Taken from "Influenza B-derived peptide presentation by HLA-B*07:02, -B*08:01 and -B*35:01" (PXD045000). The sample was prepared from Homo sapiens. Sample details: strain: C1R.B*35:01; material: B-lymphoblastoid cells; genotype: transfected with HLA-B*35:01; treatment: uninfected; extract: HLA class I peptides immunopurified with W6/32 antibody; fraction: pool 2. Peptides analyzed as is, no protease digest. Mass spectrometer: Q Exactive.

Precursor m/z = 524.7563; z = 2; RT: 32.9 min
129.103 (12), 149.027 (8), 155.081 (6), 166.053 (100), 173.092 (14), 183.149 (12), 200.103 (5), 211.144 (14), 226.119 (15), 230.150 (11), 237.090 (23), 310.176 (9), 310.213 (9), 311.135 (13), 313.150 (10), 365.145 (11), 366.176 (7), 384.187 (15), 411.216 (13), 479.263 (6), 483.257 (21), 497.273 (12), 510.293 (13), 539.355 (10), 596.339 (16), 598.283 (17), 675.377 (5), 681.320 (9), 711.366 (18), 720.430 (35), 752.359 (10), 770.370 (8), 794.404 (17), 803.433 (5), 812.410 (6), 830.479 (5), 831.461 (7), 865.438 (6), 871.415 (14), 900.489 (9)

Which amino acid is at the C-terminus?
Methionine (M)

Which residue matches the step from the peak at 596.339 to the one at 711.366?
With a residue mass of 115.027, aspartate (D) matches the gap of 115.027.

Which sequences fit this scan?
IPQSAVDTAM[Oxidation] (prob. 0.99)

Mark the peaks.
| m/z | ion |
|---|---|
| 166.053 | y1 |
| 173.092 | y2-CH4SO |
| 183.149 | a2 |
| 211.144 | b2 |
| 226.119 | int(PQ) |
| 237.090 | y2 |
| 313.150 | int(PQS) |
| 384.187 | int(PQSA) |
| 479.263 | b5-H2O |
| 483.257 | int(PQSAV) |
| 497.273 | b5 |
| 596.339 | b6 |
| 598.283 | int(PQSAVD) |
| 711.366 | b7 |
| 794.404 | b8-H2O |
| 812.410 | b8 |
| 865.438 | b9-H2O |
| 871.415 | y9-CH4SO |

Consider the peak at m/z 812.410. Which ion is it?
What appears at m/z 812.410 is b8, namely the first 8 residues (IPQSAVDT), charge 1+.

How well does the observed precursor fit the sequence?
Theoretical m/z = 524.7526, thus error = +7.0 ppm.

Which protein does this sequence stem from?
StAR-related lipid transfer protein 4 (STARD4, Q96DR4), residues 181 to 190.